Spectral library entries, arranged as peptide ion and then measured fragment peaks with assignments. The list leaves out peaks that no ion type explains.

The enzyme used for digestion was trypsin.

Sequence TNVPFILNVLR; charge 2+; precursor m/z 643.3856
120.081 10 F immonium
158.093 2 y1-NH3
175.119 19 y1
188.103 6 a2
198.087 4 b2-H2O
199.071 6 b2-NH3
214.118 2 int(NV)
216.098 100 b2
217.134 11 int(PF-CO)
228.135 2 int(LN)
245.129 16 int(PF)
271.178 2 y2-NH3
288.203 3 y2
315.167 5 b3
341.218 2 int(ILN)
358.211 7 int(PFI)
387.270 2 y3
471.298 3 int(PFIL)
484.286 2 y4-NH3
486.306 4 y8^2
501.315 7 y4
614.395 14 y5
684.407 4 int(PFILNV)
727.484 15 y6
874.549 12 y7
954.581 3 y8-NH3
971.602 80 y8
1070.677 4 y9
Certainty: 99%

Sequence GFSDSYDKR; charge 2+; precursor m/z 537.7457
120.081 67 F immonium
136.076 20 Y immonium
158.092 18 y1-NH3
175.072 5 int(SD-CO)
175.119 54 y1
177.102 100 a2
203.067 9 int(SD)
205.097 27 b2
303.214 71 y2
334.671 6 y5^2
418.244 5 y3
435.701 7 y7^2
509.239 5 y8^2
581.304 11 y4
668.337 21 y5
783.362 15 y6
870.393 40 y7
Certainty: 99%